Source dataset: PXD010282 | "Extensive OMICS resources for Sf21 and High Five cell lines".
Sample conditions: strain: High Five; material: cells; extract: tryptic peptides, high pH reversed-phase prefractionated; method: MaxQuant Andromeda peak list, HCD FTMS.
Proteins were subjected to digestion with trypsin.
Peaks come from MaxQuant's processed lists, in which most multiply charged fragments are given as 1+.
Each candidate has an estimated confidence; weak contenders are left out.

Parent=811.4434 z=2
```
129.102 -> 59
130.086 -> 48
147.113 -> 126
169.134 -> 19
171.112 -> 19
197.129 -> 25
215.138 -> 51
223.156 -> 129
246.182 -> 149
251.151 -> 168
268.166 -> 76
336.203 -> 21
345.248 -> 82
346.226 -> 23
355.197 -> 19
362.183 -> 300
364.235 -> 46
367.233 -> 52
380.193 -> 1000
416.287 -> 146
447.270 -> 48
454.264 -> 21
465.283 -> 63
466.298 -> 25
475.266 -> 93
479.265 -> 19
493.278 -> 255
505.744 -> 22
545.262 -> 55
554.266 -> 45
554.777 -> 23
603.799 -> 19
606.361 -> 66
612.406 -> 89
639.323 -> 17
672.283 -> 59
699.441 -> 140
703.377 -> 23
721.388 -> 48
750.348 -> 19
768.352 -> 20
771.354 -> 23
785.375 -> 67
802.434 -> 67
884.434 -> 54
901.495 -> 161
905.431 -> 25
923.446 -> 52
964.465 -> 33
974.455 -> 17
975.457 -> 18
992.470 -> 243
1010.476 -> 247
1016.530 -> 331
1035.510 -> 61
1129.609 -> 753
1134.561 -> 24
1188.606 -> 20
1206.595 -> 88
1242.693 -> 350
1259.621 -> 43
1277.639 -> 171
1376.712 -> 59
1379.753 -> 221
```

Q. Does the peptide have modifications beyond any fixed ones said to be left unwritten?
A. No reportable modification.

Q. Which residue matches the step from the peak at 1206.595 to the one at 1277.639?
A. For a gap of 71.044, the match is alanine (A), with residue mass 71.037.

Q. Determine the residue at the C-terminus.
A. K, lysine.

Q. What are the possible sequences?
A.
1. ELHILDSDSPVAVVK (high)

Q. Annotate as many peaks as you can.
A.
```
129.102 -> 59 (y1-H2O)
130.086 -> 48 (y1-NH3)
147.113 -> 126 (y1)
169.134 -> 19 (internal PV-CO)
171.112 -> 19 (internal VA)
197.129 -> 25 (internal PV)
215.138 -> 51 (a2)
223.156 -> 129 (internal LH-CO)
246.182 -> 149 (y2)
251.151 -> 168 (internal LH)
268.166 -> 76 (internal PVA)
336.203 -> 21 (unknown)
345.248 -> 82 (y3)
346.226 -> 23 (unknown)
355.197 -> 19 (internal SPVA)
362.183 -> 300 (b3-H2O)
364.235 -> 46 (internal LHI)
367.233 -> 52 (internal PVAV)
380.193 -> 1000 (b3)
416.287 -> 146 (y4)
447.270 -> 48 (unknown)
454.264 -> 21 (unknown)
465.283 -> 63 (a4)
466.298 -> 25 (unknown)
475.266 -> 93 (b4-H2O)
479.265 -> 19 (unknown)
493.278 -> 255 (b4)
505.744 -> 22 (b9++)
545.262 -> 55 (b10-H2O++)
554.266 -> 45 (b10++)
554.777 -> 23 (unknown)
603.799 -> 19 (b11++)
606.361 -> 66 (b5)
612.406 -> 89 (y6)
639.323 -> 17 (b12++)
672.283 -> 59 (unknown)
699.441 -> 140 (y7)
703.377 -> 23 (b6-H2O)
721.388 -> 48 (b6)
750.348 -> 19 (unknown)
768.352 -> 20 (unknown)
771.354 -> 23 (unknown)
785.375 -> 67 (unknown)
802.434 -> 67 (precursor-H2O++)
884.434 -> 54 (unknown)
901.495 -> 161 (y9)
905.431 -> 25 (b8-H2O)
923.446 -> 52 (b8)
964.465 -> 33 (unknown)
974.455 -> 17 (unknown)
975.457 -> 18 (unknown)
992.470 -> 243 (b9-H2O)
1010.476 -> 247 (b9)
1016.530 -> 331 (y10)
1035.510 -> 61 (unknown)
1129.609 -> 753 (y11)
1134.561 -> 24 (unknown)
1188.606 -> 20 (unknown)
1206.595 -> 88 (b11)
1242.693 -> 350 (y12)
1259.621 -> 43 (b12-H2O)
1277.639 -> 171 (b12)
1376.712 -> 59 (b13)
1379.753 -> 221 (y13)
```

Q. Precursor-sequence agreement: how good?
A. Compared with the calculated m/z (811.4434), the error amounts to 0.0 ppm.